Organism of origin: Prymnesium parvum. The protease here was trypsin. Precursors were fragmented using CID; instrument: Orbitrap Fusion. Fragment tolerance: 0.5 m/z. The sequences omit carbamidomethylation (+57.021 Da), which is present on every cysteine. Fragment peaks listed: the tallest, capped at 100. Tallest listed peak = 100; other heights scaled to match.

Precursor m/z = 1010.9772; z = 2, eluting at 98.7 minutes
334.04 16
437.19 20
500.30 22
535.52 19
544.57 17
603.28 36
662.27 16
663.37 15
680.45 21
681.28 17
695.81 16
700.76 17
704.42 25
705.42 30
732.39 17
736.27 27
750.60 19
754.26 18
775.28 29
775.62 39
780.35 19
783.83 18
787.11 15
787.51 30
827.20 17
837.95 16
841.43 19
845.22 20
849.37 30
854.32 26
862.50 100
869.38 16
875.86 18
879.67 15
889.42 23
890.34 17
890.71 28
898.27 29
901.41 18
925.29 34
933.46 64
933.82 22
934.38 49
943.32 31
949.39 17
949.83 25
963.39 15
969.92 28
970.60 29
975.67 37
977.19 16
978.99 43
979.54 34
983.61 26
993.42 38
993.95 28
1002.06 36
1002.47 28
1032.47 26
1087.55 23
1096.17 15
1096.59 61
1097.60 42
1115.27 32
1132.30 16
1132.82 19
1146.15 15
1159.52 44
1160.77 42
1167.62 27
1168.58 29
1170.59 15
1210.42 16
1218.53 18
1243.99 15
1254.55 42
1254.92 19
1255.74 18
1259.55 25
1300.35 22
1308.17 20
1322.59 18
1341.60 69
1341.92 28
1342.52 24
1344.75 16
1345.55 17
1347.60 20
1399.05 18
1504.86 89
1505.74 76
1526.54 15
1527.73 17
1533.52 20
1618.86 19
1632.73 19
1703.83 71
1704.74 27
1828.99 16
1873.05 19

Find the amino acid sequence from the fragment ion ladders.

For the precursor at m/z 1010.9772 in charge state 2+, the neutral mass is 2019.940 Da.

Here is the y series, read from the C-terminus and starting from water plus a proton (19.018):
y 603.28: +584.26 = an unread stretch
y 704.42: +101.14 = T
y 775.62: +71.20 = A
y 862.50: +86.88 = S
y 933.46: +70.96 = A
y 1096.59: +163.13 = Y
y 1167.62: +71.03 = A
y 1254.55: +86.93 = S
y 1341.60: +87.05 = S
y 1504.86: +163.26 = Y
y 1632.73: +127.87 = K/Q
y 1703.83: +71.10 = A
From the last y ion up to MH+: 317.12 = tentatively M + W, order unknown

b series, reading in from the N-terminus, initial value a proton (1.007):
b 680.45: +679.44 = an unread stretch
b 854.32: +173.87 = possibly S + S
b 925.29: +70.97 = A
b 1159.52: +234.23 = tentatively A + Y, or F + S, or H + P, or M(+15.99) + S, order unknown
b 1533.52: +374.00 = an unread stretch
What is left from the last b ion to MH+ less water: 469.42 = an unread stretch

Joining the ladders at b 1533.52 and y 603.28: 114.85 = D

Together the steps give (317.12 Da)A(K/Q)YSSAYASATD(469.42 Da), with each open stretch written as its mass.

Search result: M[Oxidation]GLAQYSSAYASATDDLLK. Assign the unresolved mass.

317.12: M[Oxidation]GL, 317.141 by calculation
469.42: DLLK, 469.290 by calculation
Its calculated mass is 2019.946 Da, and the precursor gives 2019.940.

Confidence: 99%
Assigned peaks:
603.28  y5
704.42  y6
775.62  y7
862.50  y8
933.46  y9
1096.59  y10
1167.62  y11
1254.55  y12
1341.60  y13
1504.86  y14
1632.73  y15
1703.83  y16
680.45  b6
854.32  b8
925.29  b9
1159.52  b11
1533.52  b15
500.30  b5-NH3
662.27  b6-H2O
1002.06  prec-H2O^2
1097.60  y10 13C
1505.74  y14 13C
1704.74  y16 13C